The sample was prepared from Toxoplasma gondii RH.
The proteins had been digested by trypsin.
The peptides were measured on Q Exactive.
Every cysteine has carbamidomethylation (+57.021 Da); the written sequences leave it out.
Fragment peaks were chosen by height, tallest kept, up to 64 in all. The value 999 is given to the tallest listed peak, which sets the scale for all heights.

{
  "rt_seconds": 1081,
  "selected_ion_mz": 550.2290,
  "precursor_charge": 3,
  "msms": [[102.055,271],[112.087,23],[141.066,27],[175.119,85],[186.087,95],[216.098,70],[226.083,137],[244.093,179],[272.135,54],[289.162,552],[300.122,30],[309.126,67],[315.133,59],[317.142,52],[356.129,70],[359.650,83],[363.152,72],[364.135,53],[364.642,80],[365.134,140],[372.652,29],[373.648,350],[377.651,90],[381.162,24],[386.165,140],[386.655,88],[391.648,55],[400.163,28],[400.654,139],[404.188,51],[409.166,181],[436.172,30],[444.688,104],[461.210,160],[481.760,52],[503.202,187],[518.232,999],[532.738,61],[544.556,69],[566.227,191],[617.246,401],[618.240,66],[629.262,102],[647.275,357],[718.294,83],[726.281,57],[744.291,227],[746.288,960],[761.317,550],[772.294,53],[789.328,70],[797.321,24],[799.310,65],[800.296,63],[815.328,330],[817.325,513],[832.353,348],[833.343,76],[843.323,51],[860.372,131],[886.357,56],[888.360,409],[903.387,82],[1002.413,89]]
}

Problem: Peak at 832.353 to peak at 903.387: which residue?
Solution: Spacing 71.034 -> alanine (A), residue mass 71.037.

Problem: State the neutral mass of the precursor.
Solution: Evaluating 3 × (m/z − 1.00728) gives 1647.665 Da.

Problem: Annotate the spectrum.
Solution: 175.119 [y1 +R], 289.162 [y2 +N], 404.188 [y3 +D], 461.210 [y4 +G], 518.232 [y5 +G], 647.275 [y6 +E], 761.317 [y7 +N], 381.162 [y7++], 832.353 [y8 +A], 903.387 [y9 +A], 317.142 [b2 +RC], 503.202 [b4 +GE], 617.246 [b5 +N], 309.126 [b5++], 746.288 [b6 +E], 373.648 [b6++], 817.325 [b7 +A], 409.166 [b7++], 888.360 [b8 +A], 444.688 [b8++], 1002.413 [b9 +N], 566.227 [b10++ +E], 272.135 [y2-NH3], 629.262 [y6-H2O], 315.133 [y6-H2O++], 744.291 [y7-NH3], 372.652 [y7-NH3++], 815.328 [y8-NH3], 886.357 [y9-NH3], 300.122 [b5-H2O++], 364.642 [b6-H2O++], 365.134 [b6-NH3++], 799.310 [b7-H2O], 800.296 [b7-NH3], 400.163 [b7-H2O++], 400.654 [b7-NH3++], 436.172 [b8-NH3++], 718.294 [a6], 789.328 [a7], 860.372 [a8], 544.556 [parent-NH3+++], 186.087 [int(AN)], 216.098 [int(EN-CO)], 226.083 [int(EN-H2O)], 244.093 [int(EN)], 386.165 [int(NEAA)], 102.055 [Imm-E], 112.087 [Imm-R-NH3]

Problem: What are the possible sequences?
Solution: RCGENEAANEGGDNR, secure

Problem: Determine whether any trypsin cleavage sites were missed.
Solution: The sequence shows 1: after R1.

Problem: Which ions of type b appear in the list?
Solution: b2, b4, b5, b6, b7, b8, b9 and b10.

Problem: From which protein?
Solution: CorA family Mg2+ transporter protein (BN1205_106610, V4Z508), residues 544 to 558.